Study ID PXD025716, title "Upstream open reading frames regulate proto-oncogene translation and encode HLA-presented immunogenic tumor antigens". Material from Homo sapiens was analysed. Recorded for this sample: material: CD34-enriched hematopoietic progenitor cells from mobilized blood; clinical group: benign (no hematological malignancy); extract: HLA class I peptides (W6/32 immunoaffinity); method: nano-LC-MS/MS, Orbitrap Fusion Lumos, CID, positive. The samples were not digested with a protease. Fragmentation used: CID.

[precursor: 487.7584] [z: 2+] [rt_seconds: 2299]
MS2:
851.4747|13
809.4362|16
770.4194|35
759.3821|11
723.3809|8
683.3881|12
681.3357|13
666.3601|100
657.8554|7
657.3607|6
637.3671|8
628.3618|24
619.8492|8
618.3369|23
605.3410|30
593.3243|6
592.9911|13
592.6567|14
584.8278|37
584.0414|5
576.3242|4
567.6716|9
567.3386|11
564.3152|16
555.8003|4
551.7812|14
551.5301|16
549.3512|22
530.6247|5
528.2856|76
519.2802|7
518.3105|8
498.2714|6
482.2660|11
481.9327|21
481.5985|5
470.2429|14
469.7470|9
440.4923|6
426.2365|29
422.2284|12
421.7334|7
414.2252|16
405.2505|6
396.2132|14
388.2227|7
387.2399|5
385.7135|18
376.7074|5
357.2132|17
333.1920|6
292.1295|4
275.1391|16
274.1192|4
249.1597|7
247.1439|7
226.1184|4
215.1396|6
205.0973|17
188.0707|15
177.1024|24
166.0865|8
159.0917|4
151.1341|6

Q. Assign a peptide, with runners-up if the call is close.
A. GFSGKGFKF
Certainty: 0.99

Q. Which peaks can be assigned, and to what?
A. 166.0865 (y1); 177.1024 (a2); 205.0973 (b2); 274.1192 (b3-H2O); 292.1295 (b3); 333.1920 (internal KGF); 376.7074 (y7-H2O^2); 385.7135 (y7^2); 396.2132 (b8-H2O^2); 498.2714 (y4); 666.3601 (y6-NH3); 681.3357 (b7); 683.3881 (y6); 770.4194 (y7); 809.4362 (b8)

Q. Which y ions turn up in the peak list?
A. y1, y4, y6 and y7.

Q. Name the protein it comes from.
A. Probable ATP-dependent RNA helicase DDX46 (DDX46, Q7L014), residues 772 to 780.

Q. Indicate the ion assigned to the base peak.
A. m/z 666.3601 is identified as y6-NH3, representing the last 6 residues (GKGFKF), charge 1+ after loss of ammonia.

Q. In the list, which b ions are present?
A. b2, b3, b7 and b8.